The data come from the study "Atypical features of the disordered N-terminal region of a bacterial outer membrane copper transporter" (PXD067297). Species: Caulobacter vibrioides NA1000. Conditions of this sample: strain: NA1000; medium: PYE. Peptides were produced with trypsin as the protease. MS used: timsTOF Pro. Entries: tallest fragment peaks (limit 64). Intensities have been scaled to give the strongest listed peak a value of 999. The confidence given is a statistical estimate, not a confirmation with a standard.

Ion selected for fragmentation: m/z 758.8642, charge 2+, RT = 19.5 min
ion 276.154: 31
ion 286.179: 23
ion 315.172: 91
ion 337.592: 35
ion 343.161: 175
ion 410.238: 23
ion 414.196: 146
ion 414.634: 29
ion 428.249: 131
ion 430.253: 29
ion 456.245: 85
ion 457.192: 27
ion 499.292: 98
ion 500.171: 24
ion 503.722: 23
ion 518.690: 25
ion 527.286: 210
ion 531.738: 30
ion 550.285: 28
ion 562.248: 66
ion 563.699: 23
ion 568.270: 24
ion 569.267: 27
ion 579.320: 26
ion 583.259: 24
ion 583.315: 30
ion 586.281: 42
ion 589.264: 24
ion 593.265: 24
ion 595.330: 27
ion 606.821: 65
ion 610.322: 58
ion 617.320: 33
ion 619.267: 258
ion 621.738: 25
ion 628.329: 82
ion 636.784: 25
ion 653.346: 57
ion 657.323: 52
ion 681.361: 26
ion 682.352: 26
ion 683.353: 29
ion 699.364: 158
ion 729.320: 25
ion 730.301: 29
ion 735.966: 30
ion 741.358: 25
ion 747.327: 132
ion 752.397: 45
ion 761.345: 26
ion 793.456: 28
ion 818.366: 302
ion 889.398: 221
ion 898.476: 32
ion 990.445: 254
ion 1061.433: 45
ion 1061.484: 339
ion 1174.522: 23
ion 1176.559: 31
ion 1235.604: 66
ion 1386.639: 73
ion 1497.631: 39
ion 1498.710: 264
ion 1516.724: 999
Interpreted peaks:
- y2, 276.154
- y5, 562.248
- y6, 619.267
- y7, 747.327
- y8, 818.366
- y9, 889.398
- y10, 990.445
- y11, 1061.484
- b4, 343.161
- b5, 456.245
- b6, 527.286
- b7, 628.329
- b8, 699.364
- y7-H2O, 729.320
- y7-NH3, 730.301
- y13-NH3++, 636.784
- b7-H2O, 610.322
- b8-H2O, 681.361
- b9-H2O, 752.397
- a5, 428.249
- p, 1516.724
Likeliest peptide: IGGDIATAAQGGNDEK, 99%
Mods: none
Molecular formula: C61H101N19O26
Theoretical neutral mass: 1515.7165 Da
Error: -1.8 ppm
Matched intensity: 66%
Bonds covered: 9 of 15
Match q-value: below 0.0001
Protein: Replicative DNA helicase (CCNA_01737, A0A0H3C7A8)
Species: Caulobacter vibrioides
Stretches of unproven order: I1-D4, G12-D14, E15-K16